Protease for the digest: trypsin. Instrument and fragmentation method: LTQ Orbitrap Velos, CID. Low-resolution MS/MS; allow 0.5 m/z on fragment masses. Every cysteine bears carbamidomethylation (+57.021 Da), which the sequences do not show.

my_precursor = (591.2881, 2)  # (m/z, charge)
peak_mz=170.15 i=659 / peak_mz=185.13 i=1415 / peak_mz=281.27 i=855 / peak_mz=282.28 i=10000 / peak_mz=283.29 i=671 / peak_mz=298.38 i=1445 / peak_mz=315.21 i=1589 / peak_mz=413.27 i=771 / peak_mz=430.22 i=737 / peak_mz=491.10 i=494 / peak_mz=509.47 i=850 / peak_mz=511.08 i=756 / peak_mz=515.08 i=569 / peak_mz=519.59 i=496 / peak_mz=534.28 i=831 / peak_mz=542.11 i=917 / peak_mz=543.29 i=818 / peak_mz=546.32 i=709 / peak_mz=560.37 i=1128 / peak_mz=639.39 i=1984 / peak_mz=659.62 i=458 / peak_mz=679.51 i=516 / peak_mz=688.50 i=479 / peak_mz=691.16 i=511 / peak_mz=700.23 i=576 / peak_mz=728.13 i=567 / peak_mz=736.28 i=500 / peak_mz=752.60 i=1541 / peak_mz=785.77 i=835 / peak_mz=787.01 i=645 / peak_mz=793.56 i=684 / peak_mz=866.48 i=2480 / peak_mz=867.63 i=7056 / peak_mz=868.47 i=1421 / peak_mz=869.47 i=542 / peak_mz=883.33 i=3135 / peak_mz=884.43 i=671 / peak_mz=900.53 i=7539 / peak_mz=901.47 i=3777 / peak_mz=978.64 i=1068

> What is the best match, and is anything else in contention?
WQDIQNDPR[+10.0083]
P(correct): 0.99

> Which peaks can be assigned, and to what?
185.13 -> y(1); 282.28 -> y(2); 639.39 -> y(5); 752.60 -> y(6); 867.63 -> y(7); 315.21 -> b(2); 430.22 -> b(3); 900.53 -> b(7); 978.64 -> y(8)-17; 298.38 -> b(2)-17; 413.27 -> b(3)-17; 868.47 -> y(7) isotope; 901.47 -> b(7) isotope

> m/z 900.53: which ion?
m/z 900.53 corresponds to b(7), i.e. the first 7 residues (WQDIQND), charge 1+.

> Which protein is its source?
Chromodomain-helicase-DNA-binding protein 5 (Chd5, A2A8L1), residues 1754 to 1762; number of other genes with the same peptide: 1.